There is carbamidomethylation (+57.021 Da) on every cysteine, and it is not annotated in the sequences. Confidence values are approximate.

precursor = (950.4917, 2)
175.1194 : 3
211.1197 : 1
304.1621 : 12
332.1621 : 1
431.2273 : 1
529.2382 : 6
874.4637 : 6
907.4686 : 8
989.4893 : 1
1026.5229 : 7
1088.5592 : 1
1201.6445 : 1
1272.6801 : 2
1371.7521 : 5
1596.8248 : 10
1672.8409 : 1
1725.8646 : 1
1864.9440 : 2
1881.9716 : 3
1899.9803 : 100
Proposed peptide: ARGEDVALVDALLSADER
Reliability: almost certain, 99%
Mods: none | Elemental formula: C79H134N24O30 | Precursor mass error: -0.5 ppm | Matched intensity: 91% | Backbone bonds with an ion: 9 of 17 | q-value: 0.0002 | Protein's organism: Streptomyces rimosus | Precursor neutral mass: 1898.969 Da | Order not fixed by the main ion series: A1-R2, G3-D5, A11-D16
Peaks accounted for:
1899.98 parent
304.16 y2
1596.82 b16
1026.52 b10
529.24 b5
874.46 y8
1371.75 y13
175.12 y1
1272.68 y12
1672.84 y16
1201.64 y11
1725.86 b17
1088.56 y10
211.12 b2-NH3
989.49 y9

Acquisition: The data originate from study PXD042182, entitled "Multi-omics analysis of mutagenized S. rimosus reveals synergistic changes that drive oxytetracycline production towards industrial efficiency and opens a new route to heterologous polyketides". Species of origin: Streptomyces rimosus subsp. rimosus. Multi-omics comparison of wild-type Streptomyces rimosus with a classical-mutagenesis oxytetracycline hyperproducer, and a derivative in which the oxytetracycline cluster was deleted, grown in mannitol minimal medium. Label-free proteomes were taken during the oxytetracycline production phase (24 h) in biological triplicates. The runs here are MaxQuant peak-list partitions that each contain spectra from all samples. Recorded for this sample: material: cells. Digestion of the proteins employed trypsin. The mass spectrometer was Q Exactive HF. Fragment peaks have been charge-reduced to 1+ wherever their charge could be determined.